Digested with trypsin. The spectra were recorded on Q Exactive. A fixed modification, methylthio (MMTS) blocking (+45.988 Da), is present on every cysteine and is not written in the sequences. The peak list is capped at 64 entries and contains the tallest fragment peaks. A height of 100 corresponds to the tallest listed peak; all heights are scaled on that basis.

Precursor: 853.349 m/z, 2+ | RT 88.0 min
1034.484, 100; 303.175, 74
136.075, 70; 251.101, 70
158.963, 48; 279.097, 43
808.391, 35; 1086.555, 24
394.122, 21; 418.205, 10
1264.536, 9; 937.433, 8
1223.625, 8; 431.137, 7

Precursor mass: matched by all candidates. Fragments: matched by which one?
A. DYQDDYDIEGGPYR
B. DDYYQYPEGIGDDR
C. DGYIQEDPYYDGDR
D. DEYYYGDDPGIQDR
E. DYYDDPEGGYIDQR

The answer is E, DYYDDPEGGYIDQR. Looking at matched b and y ions, we get 1 for A, 1 for B, 0 for C, 1 for D and 7 for E.

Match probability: 99%
Identified fragments: 136.075 immonium Y, 251.101 a2, 279.097 b2, 303.175 y2, 394.122 int YDD, 418.205 y3, 808.391 y7, 937.433 y8, 1034.484 y9, 1264.536 y11